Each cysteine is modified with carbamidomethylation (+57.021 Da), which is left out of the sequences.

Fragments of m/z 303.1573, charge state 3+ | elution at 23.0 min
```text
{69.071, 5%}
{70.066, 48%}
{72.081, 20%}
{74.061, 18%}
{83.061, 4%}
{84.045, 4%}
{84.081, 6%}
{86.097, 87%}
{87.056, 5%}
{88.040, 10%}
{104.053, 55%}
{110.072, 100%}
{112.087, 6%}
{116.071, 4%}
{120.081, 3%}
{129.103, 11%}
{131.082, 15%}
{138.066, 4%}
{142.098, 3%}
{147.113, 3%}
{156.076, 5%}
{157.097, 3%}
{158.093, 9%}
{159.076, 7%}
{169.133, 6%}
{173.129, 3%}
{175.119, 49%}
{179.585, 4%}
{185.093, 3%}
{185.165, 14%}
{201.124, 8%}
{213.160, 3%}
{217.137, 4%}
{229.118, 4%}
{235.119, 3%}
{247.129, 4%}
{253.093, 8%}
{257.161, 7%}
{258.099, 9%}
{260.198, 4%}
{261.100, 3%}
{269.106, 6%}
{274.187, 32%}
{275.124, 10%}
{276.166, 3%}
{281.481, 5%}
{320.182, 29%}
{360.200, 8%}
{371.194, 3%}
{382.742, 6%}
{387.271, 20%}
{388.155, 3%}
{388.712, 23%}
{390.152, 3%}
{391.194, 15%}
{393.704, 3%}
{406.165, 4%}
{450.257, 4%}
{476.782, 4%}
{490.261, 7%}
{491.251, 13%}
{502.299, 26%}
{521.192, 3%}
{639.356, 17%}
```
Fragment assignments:
* 175.119 = y1 +R
* 274.187 = y2 +V
* 387.271 = y3 +I
* 502.299 = y4 +D
* 639.356 = y5 +H
* 320.182 = y5++
* 388.712 = y6++ +H
* 269.106 = b2 +MH
* 406.165 = b3 +H
* 521.192 = b4 +D
* 261.100 = b4++
* 158.093 = y1-NH3
* 257.161 = y2-NH3
* 388.155 = b3-H2O
* 185.165 = internal IV-CO
* 201.124 = internal DI-CO
* 213.160 = internal IV
* 229.118 = internal DI
* 247.129 = internal HH-CO
* 253.093 = internal HD
* 275.124 = internal HH
* 390.152 = internal HHD
* 72.081 = immonium V
* 86.097 = immonium L/I
* 88.040 = immonium D
* 104.053 = immonium M
* 110.072 = immonium H
* 112.087 = immonium R-NH3
Suggested sequence: MHHDIVR, probability 99%
Elemental formula: C38H62N14O10S | Calculated mass: 906.4494 Da | Mass error: +0.7 ppm | Bond coverage: 6 of 6 | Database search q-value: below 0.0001 | Observed mass: 906.450 Da | Stretches of unproven order: none

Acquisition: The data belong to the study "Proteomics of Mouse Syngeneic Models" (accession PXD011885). organism=Mus musculus. Sample conditions: strain: LLCsr; tumor type: lung cancer; extract: membrane-enriched fraction. Protein cleavage by trypsin. Recorded with HCD fragmentation (instrument: Q Exactive).